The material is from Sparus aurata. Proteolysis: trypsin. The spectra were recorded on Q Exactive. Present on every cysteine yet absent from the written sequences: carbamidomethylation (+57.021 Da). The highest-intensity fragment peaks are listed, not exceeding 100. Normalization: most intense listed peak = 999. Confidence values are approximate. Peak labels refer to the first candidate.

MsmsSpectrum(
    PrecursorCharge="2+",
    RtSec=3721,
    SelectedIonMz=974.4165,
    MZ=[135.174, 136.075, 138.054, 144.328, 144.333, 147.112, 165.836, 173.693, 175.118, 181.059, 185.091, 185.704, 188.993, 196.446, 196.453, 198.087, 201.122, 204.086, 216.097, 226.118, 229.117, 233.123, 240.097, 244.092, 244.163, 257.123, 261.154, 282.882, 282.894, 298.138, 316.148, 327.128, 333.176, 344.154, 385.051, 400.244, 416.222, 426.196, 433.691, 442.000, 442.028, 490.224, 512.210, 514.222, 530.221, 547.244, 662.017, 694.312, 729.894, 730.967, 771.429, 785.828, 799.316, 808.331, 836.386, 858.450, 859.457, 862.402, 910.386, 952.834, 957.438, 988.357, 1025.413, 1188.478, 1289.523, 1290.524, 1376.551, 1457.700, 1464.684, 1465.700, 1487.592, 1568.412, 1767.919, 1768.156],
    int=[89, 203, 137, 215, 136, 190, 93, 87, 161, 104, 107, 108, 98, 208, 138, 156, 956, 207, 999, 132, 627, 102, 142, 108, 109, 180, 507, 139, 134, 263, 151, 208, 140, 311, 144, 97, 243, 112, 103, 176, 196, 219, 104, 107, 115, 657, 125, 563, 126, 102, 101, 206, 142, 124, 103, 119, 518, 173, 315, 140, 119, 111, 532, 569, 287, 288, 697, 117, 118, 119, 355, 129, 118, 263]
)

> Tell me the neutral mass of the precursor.
Using (m/z − 1.00728) × 2, the mass is 1946.818 Da.

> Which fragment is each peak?
y1+ +K: 147.112
y2+ +N: 261.154
y4+ +ND: 490.224
y5+ +G: 547.244
y6+ +F: 694.312
y8+ +SE: 910.386
y9+ +D: 1025.413
y10+ +Y: 1188.478
y11+ +T: 1289.523
y12+ +S: 1376.551
b2+ +DI: 229.117
b3+ +S: 316.148
y5-NH3+: 530.221
y13-NH3+: 1487.592
y14-NH3++: 808.331
b3-H2O+: 298.138
b4-H2O+: 426.196
a2+: 201.122
internal-SQ-H2O: 198.087
internal-SQ: 216.097
internal-QQ: 257.123
internal-SQQ: 344.154
Y immonium: 136.075
y11+ iso1: 1290.524

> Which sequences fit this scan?
* DISQQSTYDSEFGNDNK - 99%

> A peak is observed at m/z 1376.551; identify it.
m/z 1376.551 is assigned as y12+, that is, the last 12 residues (STYDSEFGNDNK), charge 1+.